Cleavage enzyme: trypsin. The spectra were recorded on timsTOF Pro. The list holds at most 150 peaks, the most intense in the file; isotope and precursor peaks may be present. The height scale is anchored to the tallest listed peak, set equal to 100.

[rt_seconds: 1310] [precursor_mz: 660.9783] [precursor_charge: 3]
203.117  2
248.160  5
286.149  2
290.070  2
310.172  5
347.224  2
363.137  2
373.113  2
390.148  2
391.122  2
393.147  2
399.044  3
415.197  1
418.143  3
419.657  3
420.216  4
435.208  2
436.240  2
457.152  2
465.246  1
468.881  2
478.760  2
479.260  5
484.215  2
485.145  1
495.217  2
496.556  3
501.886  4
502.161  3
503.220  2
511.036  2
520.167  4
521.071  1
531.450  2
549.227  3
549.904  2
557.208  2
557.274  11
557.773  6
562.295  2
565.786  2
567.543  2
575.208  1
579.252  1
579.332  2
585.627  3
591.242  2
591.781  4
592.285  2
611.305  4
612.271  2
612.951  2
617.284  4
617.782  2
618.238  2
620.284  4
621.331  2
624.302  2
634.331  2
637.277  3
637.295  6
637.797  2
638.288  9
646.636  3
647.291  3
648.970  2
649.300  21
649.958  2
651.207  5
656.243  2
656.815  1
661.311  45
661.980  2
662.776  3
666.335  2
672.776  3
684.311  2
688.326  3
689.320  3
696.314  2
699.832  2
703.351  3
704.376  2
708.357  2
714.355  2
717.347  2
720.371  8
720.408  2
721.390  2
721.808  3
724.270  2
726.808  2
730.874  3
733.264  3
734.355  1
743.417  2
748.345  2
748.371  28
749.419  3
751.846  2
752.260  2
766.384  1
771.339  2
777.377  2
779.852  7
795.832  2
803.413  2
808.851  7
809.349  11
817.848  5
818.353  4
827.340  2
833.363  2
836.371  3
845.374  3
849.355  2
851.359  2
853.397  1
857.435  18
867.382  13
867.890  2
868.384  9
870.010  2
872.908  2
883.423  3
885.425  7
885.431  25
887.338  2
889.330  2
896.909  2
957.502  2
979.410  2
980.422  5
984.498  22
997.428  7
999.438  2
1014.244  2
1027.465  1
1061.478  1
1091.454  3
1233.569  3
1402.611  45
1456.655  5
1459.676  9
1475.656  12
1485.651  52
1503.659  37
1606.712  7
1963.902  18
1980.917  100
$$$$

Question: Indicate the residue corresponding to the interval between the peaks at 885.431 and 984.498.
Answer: Peak-to-peak difference 99.067; matches valine (V), residue mass 99.068.

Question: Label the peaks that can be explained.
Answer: y2+ 248.160, ER internal 286.149, y3+ 347.224, EVHV internal 465.246, EC[Carbamidomethyl]ET internal 520.167, b9++ 557.274, b9++ isotope 557.773, y5-NH3+ 562.295, y10++ 617.284, y10++ isotope 617.782, b10++ 637.295, b10++ isotope 637.797, b5+ 649.300, y6+ 708.357, a6+ 720.371, b6+ 748.371, y13-NH3++ 771.339, y13++ 779.852, b13-H2O++ 808.851, b13-NH3++ 809.349, b13++ 817.848, b13++ isotope 818.353, y7-NH3+ 851.359, a7+ 857.435, b14++ 867.382, b14++ isotope 867.890, b7+ 885.431, y8-H2O+ 979.410, b8+ 984.498, y8+ 997.428, y10+ 1233.569, b11+ 1402.611, a12+ 1475.656, b12-H2O+ 1485.651, b12+ 1503.659, prec+ 1980.917

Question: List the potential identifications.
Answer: HERPEVHVEC[Carbamidomethyl]ETMVTK
ID confidence: 99%

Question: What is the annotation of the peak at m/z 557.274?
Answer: At m/z 557.274 the ion is b9++, which denotes the first 9 residues (HERPEVHVE), charge 2+.

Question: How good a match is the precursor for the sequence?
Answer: m/z (calc) = 660.9804; error = -3.2 ppm.